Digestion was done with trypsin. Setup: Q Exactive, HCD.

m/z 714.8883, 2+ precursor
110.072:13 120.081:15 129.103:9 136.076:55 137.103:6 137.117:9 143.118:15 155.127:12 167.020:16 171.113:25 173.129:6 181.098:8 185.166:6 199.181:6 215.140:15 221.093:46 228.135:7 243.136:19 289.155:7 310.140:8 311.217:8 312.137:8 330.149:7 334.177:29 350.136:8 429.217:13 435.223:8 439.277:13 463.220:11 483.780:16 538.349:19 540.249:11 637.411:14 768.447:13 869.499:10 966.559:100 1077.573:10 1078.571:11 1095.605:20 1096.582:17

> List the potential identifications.
YGIEPTMVVQGVK[Label:13C(6)15N(2)]
Probability correct: 99%
Alternative assignments: -

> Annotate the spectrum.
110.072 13 unassigned
120.081 15 unassigned
129.103 9 unassigned
136.076 55 immonium Y
137.103 6 unassigned
137.117 9 y1-18
143.118 15 internal-GI-28
155.127 12 y1
167.020 16 unassigned
171.113 25 internal-GI
173.129 6 unassigned
181.098 8 unassigned
185.166 6 unassigned
199.181 6 unassigned
215.140 15 internal-IE-28
221.093 46 b2
228.135 7 internal-VQ
243.136 19 internal-IE
289.155 7 unassigned
310.140 8 unassigned
311.217 8 y3
312.137 8 internal-PTM-18
330.149 7 internal-PTM
334.177 29 b3
350.136 8 unassigned
429.217 13 internal-PTMV
435.223 8 a4
439.277 13 y4
463.220 11 b4
483.780 16 y9(2+)
538.349 19 y5
540.249 11 unassigned
637.411 14 y6
768.447 13 y7
869.499 10 y8
966.559 100 y9
1077.573 10 y10-18
1078.571 11 y10-17
1095.605 20 y10
1096.582 17 unassigned

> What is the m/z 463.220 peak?
The annotation at m/z 463.220 is b4, which stands for the first 4 residues (YGIE), charge 1+.

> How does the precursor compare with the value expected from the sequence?
A theoretical m/z of 714.8860 puts the error at +3.3 ppm.

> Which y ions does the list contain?
y1, y3, y4, y5, y6, y7, y8, y9 and y10.